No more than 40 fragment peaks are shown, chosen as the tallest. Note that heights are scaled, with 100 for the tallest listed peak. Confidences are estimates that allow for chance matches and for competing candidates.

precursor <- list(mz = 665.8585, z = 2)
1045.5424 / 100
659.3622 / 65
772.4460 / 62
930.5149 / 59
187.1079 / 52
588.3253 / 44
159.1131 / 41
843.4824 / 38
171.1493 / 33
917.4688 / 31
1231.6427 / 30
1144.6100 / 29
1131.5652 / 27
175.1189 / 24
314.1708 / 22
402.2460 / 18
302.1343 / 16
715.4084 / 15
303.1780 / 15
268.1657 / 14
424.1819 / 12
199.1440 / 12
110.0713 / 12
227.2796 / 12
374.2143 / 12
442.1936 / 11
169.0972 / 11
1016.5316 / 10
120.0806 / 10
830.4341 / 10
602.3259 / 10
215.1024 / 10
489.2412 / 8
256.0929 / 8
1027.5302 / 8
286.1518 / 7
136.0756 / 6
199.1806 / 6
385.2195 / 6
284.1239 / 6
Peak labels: y1 (175.1189), y2 (303.1780), y3 (402.2460), y4 (588.3253), y5 (659.3622), y6 (772.4460), y7 (843.4824), y8 (930.5149), y9 (1045.5424), y10 (1144.6100), y11 (1231.6427), b2 (187.1079), y2-NH3 (286.1518), y3-NH3 (385.2195), y9-H2O (1027.5302), b2-H2O (169.0972), b3-H2O (268.1657), a2 (159.1131), internal VD (215.1024), internal SVD-H2O (284.1239), internal SVD (302.1343)
Proposed peptides:
1) VSVDSALAWVQR - near certain
Modified residues: none
Molecular formula: C59H95N17O18
Share of listed intensity explained: 71%
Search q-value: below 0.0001
Measured neutral mass: 1329.702 Da

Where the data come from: Peptides were generated by digestion with trypsin. The technique used to fragment the peptides was HCD.